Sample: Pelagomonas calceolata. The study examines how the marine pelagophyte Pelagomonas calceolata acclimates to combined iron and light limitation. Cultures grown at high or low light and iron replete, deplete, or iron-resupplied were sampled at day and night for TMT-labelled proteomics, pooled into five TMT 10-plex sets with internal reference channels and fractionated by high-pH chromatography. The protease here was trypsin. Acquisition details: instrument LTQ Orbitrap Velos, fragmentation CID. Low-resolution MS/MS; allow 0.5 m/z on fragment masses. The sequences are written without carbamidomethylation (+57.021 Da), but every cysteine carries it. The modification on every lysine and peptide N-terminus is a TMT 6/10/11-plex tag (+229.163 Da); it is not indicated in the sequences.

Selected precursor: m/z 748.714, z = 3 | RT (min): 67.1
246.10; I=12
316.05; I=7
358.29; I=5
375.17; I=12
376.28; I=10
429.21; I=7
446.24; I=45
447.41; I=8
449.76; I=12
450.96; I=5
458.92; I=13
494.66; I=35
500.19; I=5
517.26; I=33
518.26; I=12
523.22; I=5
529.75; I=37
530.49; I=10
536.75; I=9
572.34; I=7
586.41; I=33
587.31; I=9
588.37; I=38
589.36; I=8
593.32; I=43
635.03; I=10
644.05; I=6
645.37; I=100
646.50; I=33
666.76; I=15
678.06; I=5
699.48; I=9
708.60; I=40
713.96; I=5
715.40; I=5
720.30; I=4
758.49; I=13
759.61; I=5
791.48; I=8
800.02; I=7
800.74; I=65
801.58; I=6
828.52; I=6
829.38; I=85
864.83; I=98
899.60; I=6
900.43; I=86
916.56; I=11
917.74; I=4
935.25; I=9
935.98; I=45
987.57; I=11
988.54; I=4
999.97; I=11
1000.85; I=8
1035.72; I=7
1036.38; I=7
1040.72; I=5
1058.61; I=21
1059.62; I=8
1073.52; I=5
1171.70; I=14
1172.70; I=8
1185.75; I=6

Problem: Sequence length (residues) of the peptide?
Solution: It has 22 residues.

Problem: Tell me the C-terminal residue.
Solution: The residue is arginine (R).

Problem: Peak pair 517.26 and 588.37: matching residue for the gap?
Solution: Difference 71.11, in line with alanine (A) (residue mass 71.04).

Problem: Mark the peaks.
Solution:
- 246.10: y(2)+
- 358.29: y(3)-NH3+
- 375.17: y(3)+
- 429.21: y(4)-NH3+
- 446.24: y(4)+
- 447.41: y(4)+ isotope
- 458.92: b(8)++
- 500.19: y(5)-NH3+
- 517.26: y(5)+
- 518.26: y(5)+ isotope
- 572.34: b(4)+
- 586.41: b(11)++
- 588.37: y(6)+
- 589.36: y(6)+ isotope
- 635.03: b(12)-H2O++
- 644.05: b(12)++
- 645.37: y(7)+
- 646.50: y(7)+ isotope
- 699.48: b(13)-H2O++
- 708.60: b(13)++
- 758.49: y(8)+
- 759.61: y(8)+ isotope
- 791.48: b(15)-H2O++
- 800.74: b(15)++
- 829.38: y(9)+ or b(16)++
- 864.83: b(17)++
- 900.43: b(18)++
- 916.56: b(8)+
- 917.74: b(8)+ isotope
- 987.57: b(9)+
- 988.54: b(9)+ isotope
- 999.97: b(20)++
- 1035.72: b(21)++
- 1058.61: b(10)+
- 1059.62: b(10)+ isotope
- 1073.52: y(11)+
- 1171.70: b(11)+
- 1172.70: b(11)+ isotope

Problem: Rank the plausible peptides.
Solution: VDGAGDTAAALDEALGAAAEAR
Estimated confidence: high
Could also be: none